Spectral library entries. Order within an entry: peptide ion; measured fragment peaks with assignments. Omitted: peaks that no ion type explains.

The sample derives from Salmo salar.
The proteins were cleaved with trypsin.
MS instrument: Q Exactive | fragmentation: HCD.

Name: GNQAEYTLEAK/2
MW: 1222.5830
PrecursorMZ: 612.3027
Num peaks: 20
101.072 100 Imm-Q
129.103 93 y1-H2O+
130.087 41 y1-NH3+
136.076 53 Imm-Y
147.113 82 y1+
155.045 39 b2-NH3+
172.072 67 b2+
215.140 17 internal TL
218.151 81 y2+
283.105 65 b3-NH3+
300.132 32 b3+
329.185 30 y3-H2O+
347.193 33 y3+
354.140 18 b4-NH3+
460.275 38 y4+
517.762 26 y9-H2O++
561.324 41 y5+
724.387 51 y6+
853.429 49 y7+
924.459 48 y8+
Confidence in the match: 90%

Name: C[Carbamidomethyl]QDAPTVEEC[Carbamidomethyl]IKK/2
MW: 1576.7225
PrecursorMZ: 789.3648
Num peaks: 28
129.102 30 y1-H2O+
130.086 8 y1-NH3+
133.043 77 a1+
147.112 11 y1+
201.121 4 internal TV
242.186 4 internal IK
271.085 7 b2-H2O+
272.068 23 b2-NH3+
275.207 12 y2+
289.096 47 b2+
386.111 13 b3-H2O+
387.094 28 b3-NH3+
404.122 100 b3+
427.217 8 internal PTVE
447.161 5 a4+
457.150 10 b4-H2O+
458.131 8 b4-NH3+
475.158 23 b4+
548.319 7 y4+
552.292 7 y9++
677.361 9 y5+
780.856 5 prec-NH3++
806.404 7 y6+
905.475 8 y7+
1006.523 7 y8+
1103.575 53 y9+
1174.599 10 y10+
1289.649 19 y11+
Confidence in the match: 99%

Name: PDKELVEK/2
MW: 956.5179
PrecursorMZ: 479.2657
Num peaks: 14
102.055 8 Imm-E
129.102 100 y1-H2O+
130.086 47 y1-NH3+
147.113 66 y1+
185.092 10 a2+
213.087 11 b2+
258.145 10 y2-H2O+
276.155 5 y2+
430.744 6 y7++
488.308 5 y4+
617.345 5 y5+
682.379 5 b6+
745.440 10 y6+
860.479 13 y7+
Confidence in the match: 99%